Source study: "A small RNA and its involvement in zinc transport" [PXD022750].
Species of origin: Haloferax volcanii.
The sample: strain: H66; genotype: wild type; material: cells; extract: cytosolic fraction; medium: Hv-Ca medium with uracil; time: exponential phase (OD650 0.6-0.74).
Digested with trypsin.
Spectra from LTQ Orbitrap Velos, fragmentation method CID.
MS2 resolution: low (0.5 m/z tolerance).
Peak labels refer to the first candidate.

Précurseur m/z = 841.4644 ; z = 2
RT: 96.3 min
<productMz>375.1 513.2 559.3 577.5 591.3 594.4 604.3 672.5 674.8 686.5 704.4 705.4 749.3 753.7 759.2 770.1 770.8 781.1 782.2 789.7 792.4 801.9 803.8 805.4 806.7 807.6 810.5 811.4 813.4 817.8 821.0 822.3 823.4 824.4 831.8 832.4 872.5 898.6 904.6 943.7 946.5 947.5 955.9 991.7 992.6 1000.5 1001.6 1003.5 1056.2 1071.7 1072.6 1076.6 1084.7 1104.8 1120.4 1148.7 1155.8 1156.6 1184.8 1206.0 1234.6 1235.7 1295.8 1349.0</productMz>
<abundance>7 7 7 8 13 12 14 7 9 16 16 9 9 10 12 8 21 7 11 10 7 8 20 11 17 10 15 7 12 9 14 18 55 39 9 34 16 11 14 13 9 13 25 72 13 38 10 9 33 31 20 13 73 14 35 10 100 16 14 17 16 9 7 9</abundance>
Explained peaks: y6 686.5, y8 872.5, y10 1000.5, y11 1071.7, y12 1184.8, b9 810.5, b6-17 594.4, b9-18 792.4, precursor-18(2+) 832.4, b9 iso1 811.4, y10 iso1 1001.6, y11 iso1 1072.6
Suggested sequence: QVAAQIAGADAADIIVR
Probability: 90%
Lower-ranked matches: LGAYATLSTVLSESIR selected as M+1 - 5%
More than one peptide fits the precursor and some of the fragments.
Modified residues: none
Molecular formula: C72H124N22O24
Calculated monoisotopic mass: 1680.9159 Da
Precursor error: -1.0 ppm
Cleavages seen: 5 of 16
Protein: Protein-export membrane protein SecD (secD, D4GTK5)
Position in protein: 81-97